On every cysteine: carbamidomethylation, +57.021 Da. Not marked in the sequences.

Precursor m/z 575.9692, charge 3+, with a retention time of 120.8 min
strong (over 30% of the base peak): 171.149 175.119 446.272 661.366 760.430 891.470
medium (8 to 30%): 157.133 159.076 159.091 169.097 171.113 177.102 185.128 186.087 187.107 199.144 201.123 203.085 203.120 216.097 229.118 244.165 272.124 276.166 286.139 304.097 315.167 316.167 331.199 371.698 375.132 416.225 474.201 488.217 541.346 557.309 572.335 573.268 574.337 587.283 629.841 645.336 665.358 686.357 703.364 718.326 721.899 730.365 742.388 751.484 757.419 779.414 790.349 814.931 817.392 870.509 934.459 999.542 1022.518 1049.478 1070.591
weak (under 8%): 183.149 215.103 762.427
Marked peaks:
m/z 244.165: y2 +PK
m/z 331.199: y3 +S
m/z 645.336: y6 +AGW
m/z 742.388: y7 +P
m/z 371.698: y7^2+
m/z 159.091: imm. W
Peptide call: WSQVIAALDPAGWSPK, strong
Modifications: none; Molecular formula: C81H120N20O22; Calculated mass: 1724.8886 Da; Explained intensity: 9%; Bonds covered: 4 of 15; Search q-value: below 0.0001; Protein: FAD binding domain protein (SPOA0093, Q5LLD5); Species: Ruegeria pomeroyi; Precursor neutral mass: 1724.886 Da; Residues whose order the peaks leave open: W1-D9, A11-W13, P15-K16

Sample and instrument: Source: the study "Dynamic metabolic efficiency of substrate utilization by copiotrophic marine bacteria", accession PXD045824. Organisms in this study: Alteromonas macleodii and Ruegeria pomeroyi DSS-3. Experimental condition: strain: DSS-3; material: cells; medium: glucose + acetate. Protease used: trypsin. The data come from Orbitrap Fusion.